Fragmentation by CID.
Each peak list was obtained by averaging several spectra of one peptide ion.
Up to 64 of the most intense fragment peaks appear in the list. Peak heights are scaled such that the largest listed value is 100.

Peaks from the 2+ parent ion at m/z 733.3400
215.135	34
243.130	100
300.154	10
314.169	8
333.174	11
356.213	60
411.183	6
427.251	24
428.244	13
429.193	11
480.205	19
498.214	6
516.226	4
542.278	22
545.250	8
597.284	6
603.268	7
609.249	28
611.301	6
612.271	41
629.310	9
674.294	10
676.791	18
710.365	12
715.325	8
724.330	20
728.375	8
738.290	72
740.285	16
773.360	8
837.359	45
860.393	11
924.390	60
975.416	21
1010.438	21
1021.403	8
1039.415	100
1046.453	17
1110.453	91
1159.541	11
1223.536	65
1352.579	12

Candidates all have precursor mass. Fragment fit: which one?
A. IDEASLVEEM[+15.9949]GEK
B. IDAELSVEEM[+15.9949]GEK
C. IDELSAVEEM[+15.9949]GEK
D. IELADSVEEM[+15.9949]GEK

D = IELADSVEEM[+15.9949]GEK. The b and y ion matches total 11 for A, 13 for B, 10 for C and 18 for D.

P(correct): 99%
Fragment matches: b_2 = 243.130, y_9 = 1039.415, y_10 = 1110.453, y_6 = 738.290, y_11 = 1223.536, y_8 = 924.390, b_3 = 356.213, y_7 = 837.359, y_11++ = 612.271, a_2 = 215.135, y_5 = 609.249, b_4 = 427.251, b_5 = 542.278, y_9-CH4SO = 975.416, p-H2O++ = 724.330, y_4 = 480.205, y_12++ = 676.791, y_10-CH4SO = 1046.453, y_12 = 1352.579, b_7-H2O = 710.365, y_3 = 333.174, y_11-CH4SO = 1159.541, y_8-CH4SO = 860.393, ELAD internal = 429.193, y_6-CH4SO = 674.294, LAD internal = 300.154, b_6 = 629.310, y_7-CH4SO = 773.360, y_9-H2O = 1021.403, ELA internal = 314.169, b_7 = 728.375, y_5-CH4SO = 545.250, y_11-H2O++ = 603.268, b_6-H2O = 611.301